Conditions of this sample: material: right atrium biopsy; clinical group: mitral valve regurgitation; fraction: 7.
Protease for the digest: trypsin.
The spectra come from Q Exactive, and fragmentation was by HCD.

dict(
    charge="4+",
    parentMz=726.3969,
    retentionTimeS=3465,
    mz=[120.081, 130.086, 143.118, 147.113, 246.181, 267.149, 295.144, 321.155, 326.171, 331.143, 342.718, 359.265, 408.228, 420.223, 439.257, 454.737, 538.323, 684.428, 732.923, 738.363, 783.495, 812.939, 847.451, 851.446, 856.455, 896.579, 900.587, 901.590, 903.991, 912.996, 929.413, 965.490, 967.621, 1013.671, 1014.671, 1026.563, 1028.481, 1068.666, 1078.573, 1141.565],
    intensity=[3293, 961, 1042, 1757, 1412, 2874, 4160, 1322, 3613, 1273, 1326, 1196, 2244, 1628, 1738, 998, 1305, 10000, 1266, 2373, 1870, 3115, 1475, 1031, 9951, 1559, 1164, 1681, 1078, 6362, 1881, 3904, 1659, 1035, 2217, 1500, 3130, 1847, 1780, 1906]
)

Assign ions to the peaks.
147.113 y1 | 246.181 y2 | 359.265 y3 | 684.428 y6 | 342.718 y6^2+ | 783.495 y7 | 896.579 y8 | 967.621 y9 | 1068.666 y10 | 732.923 y14^2+ | 812.939 y15^2+ | 856.455 y16^2+ | 912.996 y17^2+ | 1026.563 y20^2+ | 295.144 b2 | 408.228 b3 | 738.363 b6 | 851.446 b7 | 965.490 b9 | 1078.573 b10 | 130.086 y1-NH3 | 847.451 y16-H2O^2+ | 903.991 y17-H2O^2+ | 267.149 a2 | 326.171 internal-PLD | 331.143 internal-LC(+57.02)G | 439.257 internal-PLDL | 538.323 internal-PLDLV | 120.081 imm F

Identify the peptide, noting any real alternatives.
FFILC(+57.02)GLGGIISC(+57.02)GTTHTALVPLDLVK
Certainty: near certain